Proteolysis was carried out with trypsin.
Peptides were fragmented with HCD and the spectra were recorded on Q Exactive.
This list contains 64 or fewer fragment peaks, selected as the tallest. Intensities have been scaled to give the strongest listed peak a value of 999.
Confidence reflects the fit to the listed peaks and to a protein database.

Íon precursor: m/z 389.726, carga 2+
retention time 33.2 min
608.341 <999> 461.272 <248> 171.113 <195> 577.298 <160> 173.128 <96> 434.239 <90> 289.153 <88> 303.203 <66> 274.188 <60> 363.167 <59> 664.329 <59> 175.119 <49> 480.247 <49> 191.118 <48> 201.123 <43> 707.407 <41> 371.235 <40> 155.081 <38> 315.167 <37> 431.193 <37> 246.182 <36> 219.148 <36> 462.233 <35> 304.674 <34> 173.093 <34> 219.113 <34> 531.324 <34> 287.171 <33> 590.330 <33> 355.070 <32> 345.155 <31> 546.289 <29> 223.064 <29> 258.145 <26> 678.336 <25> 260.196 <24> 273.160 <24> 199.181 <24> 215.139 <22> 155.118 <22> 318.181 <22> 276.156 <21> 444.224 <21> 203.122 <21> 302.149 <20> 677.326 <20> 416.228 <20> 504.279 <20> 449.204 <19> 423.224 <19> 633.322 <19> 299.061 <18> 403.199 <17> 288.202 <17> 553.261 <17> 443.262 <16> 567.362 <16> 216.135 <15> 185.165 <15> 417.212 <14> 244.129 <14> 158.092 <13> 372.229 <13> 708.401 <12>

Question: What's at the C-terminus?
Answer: Lysine (K)

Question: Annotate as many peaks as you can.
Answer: 171.113 b2, 191.118 internal-FA-CO, 219.113 internal-FA, 244.129 internal-SGV, 246.182 y2, 303.203 y3, 304.674 y6^2, 315.167 internal-ASGV, 318.181 b3, 363.167 internal-FASG, 443.262 y5-H2O, 461.272 y5, 590.330 y6-H2O, 608.341 y6, 707.407 y7

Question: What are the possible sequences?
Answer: AVFASGVK
Posterior probability: 99%
Close rivals: none in contention

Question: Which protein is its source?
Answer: Small ribosomal subunit protein uS11 (rpsK, O66485), residues 95 to 102.

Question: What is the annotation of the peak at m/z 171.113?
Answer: m/z: 171.113 | Ion: b2 | Description: the first 2 residues (AV), charge 1+

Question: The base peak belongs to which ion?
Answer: Ion y6 is the peak at m/z 608.341: the last 6 residues (FASGVK), charge 1+.